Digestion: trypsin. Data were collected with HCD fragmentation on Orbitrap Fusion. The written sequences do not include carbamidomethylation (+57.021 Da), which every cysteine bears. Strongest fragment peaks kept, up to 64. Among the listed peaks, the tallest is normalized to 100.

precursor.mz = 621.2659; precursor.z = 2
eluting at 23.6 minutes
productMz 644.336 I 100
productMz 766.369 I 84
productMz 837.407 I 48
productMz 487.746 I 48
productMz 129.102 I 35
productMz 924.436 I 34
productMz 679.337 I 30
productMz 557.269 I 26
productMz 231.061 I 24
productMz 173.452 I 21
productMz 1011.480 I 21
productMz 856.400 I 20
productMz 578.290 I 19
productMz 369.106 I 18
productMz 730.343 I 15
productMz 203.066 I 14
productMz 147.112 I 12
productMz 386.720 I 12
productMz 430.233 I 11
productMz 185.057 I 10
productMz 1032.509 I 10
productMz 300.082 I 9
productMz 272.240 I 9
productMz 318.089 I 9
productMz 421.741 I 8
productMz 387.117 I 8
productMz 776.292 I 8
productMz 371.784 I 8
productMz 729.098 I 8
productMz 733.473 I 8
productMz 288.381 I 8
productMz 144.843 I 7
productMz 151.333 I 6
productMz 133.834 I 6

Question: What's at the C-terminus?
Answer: Arginine [R].

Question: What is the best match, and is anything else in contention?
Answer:
#1 DDSSASTSQSTR, 0.99

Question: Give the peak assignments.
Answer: a2 = 203.066; b2 = 231.061; b3-H2O = 300.082; b3 = 318.089; b4-H2O = 387.117; y5 = 578.290; y6 = 679.337; y7 = 766.369; y8 = 837.407; y9 = 924.436; y10 = 1011.480

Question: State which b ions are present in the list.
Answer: b2 and b3.